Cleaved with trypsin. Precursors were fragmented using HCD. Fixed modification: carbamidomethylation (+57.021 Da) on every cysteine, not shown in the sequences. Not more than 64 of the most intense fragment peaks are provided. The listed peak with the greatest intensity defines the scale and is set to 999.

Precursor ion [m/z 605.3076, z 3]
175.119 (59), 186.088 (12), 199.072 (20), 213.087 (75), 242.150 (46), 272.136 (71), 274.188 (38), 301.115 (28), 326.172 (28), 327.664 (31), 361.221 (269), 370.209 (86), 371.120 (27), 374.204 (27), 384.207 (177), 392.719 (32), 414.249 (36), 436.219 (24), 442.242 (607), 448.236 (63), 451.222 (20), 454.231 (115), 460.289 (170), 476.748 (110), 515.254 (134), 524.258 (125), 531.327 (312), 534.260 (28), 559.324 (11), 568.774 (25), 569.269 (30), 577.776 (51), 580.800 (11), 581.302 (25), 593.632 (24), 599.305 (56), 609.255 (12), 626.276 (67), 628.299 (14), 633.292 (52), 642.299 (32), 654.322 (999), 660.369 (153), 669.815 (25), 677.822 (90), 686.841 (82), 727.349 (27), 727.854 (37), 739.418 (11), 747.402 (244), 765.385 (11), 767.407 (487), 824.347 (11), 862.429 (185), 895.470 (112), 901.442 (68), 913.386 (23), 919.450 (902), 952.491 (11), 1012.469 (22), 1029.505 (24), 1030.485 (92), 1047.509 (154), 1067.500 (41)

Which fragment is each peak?
- y1 +R, 175.119
- y2 +V, 274.188
- y3 +S, 361.221
- y4 +V, 460.289
- y5 +A, 531.327
- y6 +E, 660.369
- y7 +S, 747.402
- y7^2, 374.204
- y8 +D, 862.429
- y9 +G, 919.450
- y10 +Q, 1047.509
- y10^2, 524.258
- y11^2 +I, 580.800
- y13^2 +PD, 686.841
- b2 +RN(+0.98), 272.136
- b4 +AV, 442.242
- b6 +PD, 654.322
- b6^2, 327.664
- b7 +I, 767.407
- b7^2, 384.207
- b8 +Q, 895.470
- b8^2, 448.236
- b9 +G, 952.491
- b9^2, 476.748
- b10^2 +D, 534.260
- b11^2 +S, 577.776
- b12^2 +E, 642.299
- b13^2 +A, 677.822
- b14^2 +V, 727.349
- y9-18, 901.442
- y9-18^2, 451.222
- y10-18, 1029.505
- y10-17, 1030.485
- y10-18^2, 515.254
- b11-18^2, 568.774
- b11-17^2, 569.269
- b12-18^2, 633.292
- a4, 414.249
- parent-18^3, 599.305
- int. QG, 186.088
- int. PD, 213.087
- int. IQ, 242.150
- int. QGD, 301.115
- int. PDI, 326.172
- int. PDIQ, 454.231
- int. PDIQGD, 626.276
- b14^2 13C, 727.854

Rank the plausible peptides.
RN(+0.98)AVPDIQGDSEAVSVR - near certain, 99%

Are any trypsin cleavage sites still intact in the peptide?
1 (after R1).

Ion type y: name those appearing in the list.
y1, y2, y3, y4, y5, y6, y7, y8, y9, y10, y11 and y13.